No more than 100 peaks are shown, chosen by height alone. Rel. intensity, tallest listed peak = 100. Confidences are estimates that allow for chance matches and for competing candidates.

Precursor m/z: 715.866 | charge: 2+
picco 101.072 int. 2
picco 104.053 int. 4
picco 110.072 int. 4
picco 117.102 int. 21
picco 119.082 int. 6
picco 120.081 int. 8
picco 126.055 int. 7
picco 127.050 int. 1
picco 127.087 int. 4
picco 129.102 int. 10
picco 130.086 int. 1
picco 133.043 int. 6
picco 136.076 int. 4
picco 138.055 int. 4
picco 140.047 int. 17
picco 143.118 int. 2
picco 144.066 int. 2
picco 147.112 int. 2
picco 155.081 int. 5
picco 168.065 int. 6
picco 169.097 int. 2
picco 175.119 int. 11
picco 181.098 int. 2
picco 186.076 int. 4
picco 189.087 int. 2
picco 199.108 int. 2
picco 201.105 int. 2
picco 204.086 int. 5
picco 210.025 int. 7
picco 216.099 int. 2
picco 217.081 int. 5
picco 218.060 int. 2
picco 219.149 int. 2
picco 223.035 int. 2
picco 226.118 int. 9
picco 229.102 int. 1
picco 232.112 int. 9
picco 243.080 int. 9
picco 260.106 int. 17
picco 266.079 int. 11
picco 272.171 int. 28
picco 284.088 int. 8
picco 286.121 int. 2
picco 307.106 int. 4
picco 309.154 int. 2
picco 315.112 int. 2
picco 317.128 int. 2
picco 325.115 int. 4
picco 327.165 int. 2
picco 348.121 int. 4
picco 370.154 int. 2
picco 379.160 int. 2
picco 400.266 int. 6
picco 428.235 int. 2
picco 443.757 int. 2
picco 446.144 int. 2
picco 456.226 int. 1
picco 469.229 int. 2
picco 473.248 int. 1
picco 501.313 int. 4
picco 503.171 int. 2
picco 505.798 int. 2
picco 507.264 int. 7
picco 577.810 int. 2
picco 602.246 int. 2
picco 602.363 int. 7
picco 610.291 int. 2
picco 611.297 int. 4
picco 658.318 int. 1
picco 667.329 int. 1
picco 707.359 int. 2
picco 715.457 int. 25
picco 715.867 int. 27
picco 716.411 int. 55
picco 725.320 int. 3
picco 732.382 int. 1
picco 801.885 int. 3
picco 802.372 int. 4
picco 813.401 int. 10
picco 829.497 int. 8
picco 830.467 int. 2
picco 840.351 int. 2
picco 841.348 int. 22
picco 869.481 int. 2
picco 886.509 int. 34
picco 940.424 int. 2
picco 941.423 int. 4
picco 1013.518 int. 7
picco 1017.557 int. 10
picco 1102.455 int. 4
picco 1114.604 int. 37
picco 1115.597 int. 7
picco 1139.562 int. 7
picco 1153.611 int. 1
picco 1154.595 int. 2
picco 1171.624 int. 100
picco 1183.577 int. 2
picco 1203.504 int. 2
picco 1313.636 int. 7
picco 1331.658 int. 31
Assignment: VC[+57.0215]GPMGINTTKPR [99%]
Modified residues: carbamidomethylation on C2
Formula: C59H103N19O18S2
Calculated monoisotopic mass: 1429.7170 Da
Explained intensity: 50%
Backbone bonds with an ion: 11 of 12
Order not shown by the fragments: I7-N8
Fragment ions:
104.05	immonium M
127.09	GP-CO internal
133.04	immonium C(cam)
155.08	GP internal
175.12	y1
201.11	PM-CO internal
216.10	NT internal
218.06	C[+57.0215]G internal
229.10	PM internal
232.11	a2
260.11	b2
272.17	y2
286.12	GPM internal
315.11	C[+57.0215]GP internal
317.13	b3
400.27	y3
443.76	y8++
501.31	y4
577.81	y11-NH3++
602.25	b6
602.36	y5
707.36	parent-NH3++
715.87	parent++
829.50	y7
869.48	y8-NH3
886.51	y8
1017.56	y9
1114.60	y10
1153.61	y11-H2O
1154.60	y11-NH3
1171.62	y11
1313.64	y12-H2O
1331.66	y12

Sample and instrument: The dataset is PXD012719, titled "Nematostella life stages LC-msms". In terms of species, the sample is from Nematostella vectensis. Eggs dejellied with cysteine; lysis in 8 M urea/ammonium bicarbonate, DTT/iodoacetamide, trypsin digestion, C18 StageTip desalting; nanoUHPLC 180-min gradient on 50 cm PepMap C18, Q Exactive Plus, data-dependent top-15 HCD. Protease for the digest: trypsin. Multiply charged fragments may be listed at their singly charged m/z, since the data were charge-deconvoluted.